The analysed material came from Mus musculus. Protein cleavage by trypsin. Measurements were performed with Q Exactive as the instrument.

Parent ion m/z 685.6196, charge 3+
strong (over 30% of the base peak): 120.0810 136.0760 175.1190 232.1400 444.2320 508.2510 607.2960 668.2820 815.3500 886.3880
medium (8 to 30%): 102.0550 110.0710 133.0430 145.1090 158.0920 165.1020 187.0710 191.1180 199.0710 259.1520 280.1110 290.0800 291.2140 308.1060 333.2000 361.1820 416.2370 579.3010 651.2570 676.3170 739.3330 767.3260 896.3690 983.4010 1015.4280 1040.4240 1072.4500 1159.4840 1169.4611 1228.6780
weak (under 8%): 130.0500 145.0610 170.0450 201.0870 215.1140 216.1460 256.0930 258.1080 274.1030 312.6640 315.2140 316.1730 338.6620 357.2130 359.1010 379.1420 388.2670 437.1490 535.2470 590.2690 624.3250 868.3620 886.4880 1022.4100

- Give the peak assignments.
  175.1190 = y1, 232.1400 = y2, 361.1820 = y3, 508.2510 = y4, 668.2820 = y5, 815.3500 = y6, 886.3880 = y7, 1015.4280 = y8, 1072.4500 = y9, 1159.4840 = y10, 259.1520 = b1, 316.1730 = b2, 444.2320 = b3, 607.2960 = b4, 767.3260 = b5, 896.3690 = b6, 983.4010 = b7, 1040.4240 = b8, 1169.4611 = b9, 158.0920 = y1-NH3, 215.1140 = y2-NH3, 651.2570 = y5-NH3, 590.2690 = b4-NH3, 1022.4100 = b8-H2O, 416.2370 = a3, 579.3010 = a4, 739.3330 = a5, 145.0610 = SG internal, 187.0710 = GE internal, 201.0870 = EA internal, 256.0930 = ESG-H2O internal, 258.1080 = GEA internal, 274.1030 = ESG internal, 280.1110 = FC(+57.02)-CO internal, 290.0800 = C(+57.02)E internal, 308.1060 = FC(+57.02) internal, 379.1420 = AFC(+57.02) internal, 437.1490 = C(+57.02)FE internal, 102.0550 = immonium E, 120.0810 = immonium F, 133.0430 = immonium C(cam), 136.0760 = immonium Y, 145.1090 = intact tag

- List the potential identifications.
  (+144.10)-NGQYC(+57.02)ESGEAFC(+57.02)FEGR
P(correct): 0.99